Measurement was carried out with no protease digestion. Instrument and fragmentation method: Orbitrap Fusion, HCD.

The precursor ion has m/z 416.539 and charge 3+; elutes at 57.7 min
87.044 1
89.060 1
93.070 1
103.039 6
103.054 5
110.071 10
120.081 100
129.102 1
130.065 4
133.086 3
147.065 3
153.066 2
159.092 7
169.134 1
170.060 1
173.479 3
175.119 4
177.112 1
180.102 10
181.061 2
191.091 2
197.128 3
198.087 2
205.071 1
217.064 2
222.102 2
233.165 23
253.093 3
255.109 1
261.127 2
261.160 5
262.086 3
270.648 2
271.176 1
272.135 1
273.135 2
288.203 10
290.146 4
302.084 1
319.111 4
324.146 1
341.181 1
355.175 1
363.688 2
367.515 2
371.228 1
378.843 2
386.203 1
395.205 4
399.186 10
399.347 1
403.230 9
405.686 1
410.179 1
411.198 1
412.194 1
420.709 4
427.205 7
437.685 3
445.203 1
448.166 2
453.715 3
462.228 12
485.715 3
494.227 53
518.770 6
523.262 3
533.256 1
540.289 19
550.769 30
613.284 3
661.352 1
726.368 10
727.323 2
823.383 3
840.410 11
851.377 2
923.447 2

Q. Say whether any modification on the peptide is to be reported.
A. Yes. Reportable: oxidation on M3.

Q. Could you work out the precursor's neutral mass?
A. The expression (m/z − 1.00728) × 3 evaluates to 1246.595 Da.

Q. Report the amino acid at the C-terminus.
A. That is leucine or isoleucine (L/I).

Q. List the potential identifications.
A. FLM[Oxidation]NWHDRL 99%

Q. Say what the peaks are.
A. 110.071 -> immonium H, 120.081 -> immonium F, 159.092 -> immonium W, 233.165 -> a2, 253.093 -> internal HD, 261.127 -> internal LM[Oxidation], 261.160 -> b2, 262.086 -> internal M[Oxidation]N, 270.648 -> y4²⁺, 271.176 -> y2-NH3, 272.135 -> internal DR, 288.203 -> y2, 324.146 -> internal WH, 355.175 -> y5-NH3²⁺, 363.688 -> y5²⁺, 367.515 -> y8³⁺, 386.203 -> y3-NH3, 395.205 -> precursor-CH4SO³⁺, 403.230 -> y3, 412.194 -> y6-NH3²⁺, 420.709 -> y6²⁺, 448.166 -> internal M[Oxidation]NW, 462.228 -> y7-CH4SO²⁺, 485.715 -> y7-NH3²⁺, 494.227 -> y7²⁺, 518.770 -> y8-CH4SO²⁺, 523.262 -> y4-NH3, 540.289 -> y4, 550.769 -> y8²⁺, 726.368 -> y5, 823.383 -> y6-NH3, 840.410 -> y6, 923.447 -> y7-CH4SO